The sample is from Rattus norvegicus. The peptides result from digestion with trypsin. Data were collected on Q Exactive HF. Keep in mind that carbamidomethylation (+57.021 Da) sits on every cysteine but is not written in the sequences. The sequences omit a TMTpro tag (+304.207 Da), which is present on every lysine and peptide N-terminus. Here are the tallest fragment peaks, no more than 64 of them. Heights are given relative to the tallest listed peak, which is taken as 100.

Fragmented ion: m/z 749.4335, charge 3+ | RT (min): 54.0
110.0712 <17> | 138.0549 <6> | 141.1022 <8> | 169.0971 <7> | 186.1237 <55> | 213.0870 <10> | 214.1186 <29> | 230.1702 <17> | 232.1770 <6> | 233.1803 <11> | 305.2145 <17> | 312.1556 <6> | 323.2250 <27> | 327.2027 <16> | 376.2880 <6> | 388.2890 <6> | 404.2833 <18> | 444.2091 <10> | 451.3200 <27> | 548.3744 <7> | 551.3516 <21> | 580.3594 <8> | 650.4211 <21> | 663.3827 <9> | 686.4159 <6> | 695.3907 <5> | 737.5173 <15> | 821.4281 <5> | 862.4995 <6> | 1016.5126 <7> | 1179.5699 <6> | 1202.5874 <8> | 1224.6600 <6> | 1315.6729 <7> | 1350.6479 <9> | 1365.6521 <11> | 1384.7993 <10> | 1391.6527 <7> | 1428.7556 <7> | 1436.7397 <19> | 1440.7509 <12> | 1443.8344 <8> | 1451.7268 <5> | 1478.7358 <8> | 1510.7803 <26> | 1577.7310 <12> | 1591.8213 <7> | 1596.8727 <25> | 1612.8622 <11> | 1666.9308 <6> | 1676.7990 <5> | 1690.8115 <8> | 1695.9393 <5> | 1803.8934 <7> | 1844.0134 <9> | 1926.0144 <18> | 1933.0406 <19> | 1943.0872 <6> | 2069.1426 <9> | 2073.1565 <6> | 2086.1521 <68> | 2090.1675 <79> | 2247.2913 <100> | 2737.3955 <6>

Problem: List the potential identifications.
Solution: VFVPDEQKDEK
P(correct): 0.99

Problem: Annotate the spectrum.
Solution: 451.3200 -> y1, 580.3594 -> y2, 695.3907 -> y3, 1384.7993 -> y6, 1596.8727 -> y8, 1695.9393 -> y9, 404.2833 -> b1, 551.3516 -> b2, 650.4211 -> b3, 862.4995 -> b5, 1666.9308 -> b9, 376.2880 -> a1, 305.2145 -> cleaved tag